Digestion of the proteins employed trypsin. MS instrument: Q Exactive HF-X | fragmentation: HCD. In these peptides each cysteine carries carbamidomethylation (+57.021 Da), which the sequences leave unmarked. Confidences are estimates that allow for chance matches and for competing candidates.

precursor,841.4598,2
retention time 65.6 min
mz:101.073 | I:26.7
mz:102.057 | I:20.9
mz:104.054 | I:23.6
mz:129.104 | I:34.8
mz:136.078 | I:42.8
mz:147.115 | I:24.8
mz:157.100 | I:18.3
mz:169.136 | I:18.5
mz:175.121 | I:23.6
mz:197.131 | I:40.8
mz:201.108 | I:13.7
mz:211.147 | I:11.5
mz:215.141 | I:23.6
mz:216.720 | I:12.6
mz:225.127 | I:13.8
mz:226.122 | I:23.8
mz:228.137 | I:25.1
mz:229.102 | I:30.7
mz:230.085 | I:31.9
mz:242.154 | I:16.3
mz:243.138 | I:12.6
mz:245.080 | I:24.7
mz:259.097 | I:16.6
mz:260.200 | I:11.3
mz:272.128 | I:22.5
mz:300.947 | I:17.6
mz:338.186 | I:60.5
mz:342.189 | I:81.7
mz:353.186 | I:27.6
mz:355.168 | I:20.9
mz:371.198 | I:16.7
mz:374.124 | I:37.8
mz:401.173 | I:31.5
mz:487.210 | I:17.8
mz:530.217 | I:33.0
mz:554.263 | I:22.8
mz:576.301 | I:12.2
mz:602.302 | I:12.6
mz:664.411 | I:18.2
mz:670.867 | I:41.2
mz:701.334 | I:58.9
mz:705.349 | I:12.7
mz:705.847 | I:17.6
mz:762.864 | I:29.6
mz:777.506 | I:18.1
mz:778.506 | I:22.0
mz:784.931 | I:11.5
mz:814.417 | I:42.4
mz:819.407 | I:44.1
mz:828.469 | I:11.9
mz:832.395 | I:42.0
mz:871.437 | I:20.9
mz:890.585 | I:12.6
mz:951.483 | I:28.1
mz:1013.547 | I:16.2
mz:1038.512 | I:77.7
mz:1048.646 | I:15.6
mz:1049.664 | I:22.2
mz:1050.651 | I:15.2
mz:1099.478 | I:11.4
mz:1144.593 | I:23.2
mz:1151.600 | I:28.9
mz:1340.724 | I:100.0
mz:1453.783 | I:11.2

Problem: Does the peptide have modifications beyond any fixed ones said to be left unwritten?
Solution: No, nothing to report.

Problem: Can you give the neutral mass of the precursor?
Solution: (m/z − 1.00728) × 2 = 1680.905 Da.

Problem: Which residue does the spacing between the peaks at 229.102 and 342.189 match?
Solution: The gap equals 113.087 and corresponds to leucine or isoleucine (L/I), which has a residue mass of 113.084.

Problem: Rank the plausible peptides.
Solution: MPIPVMNALIYYTR
Estimated confidence: high, 99%
Other candidates: -

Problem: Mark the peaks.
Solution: 104.054 -> imm M, 136.078 -> imm Y, 175.121 -> y1, 201.108 -> a2, 229.102 -> b2, 342.189 -> b3, 602.302 -> y4, 670.867 -> y11^2, 828.469 -> y6, 1013.547 -> y8, 1144.593 -> y9, 1340.724 -> y11, 1453.783 -> y12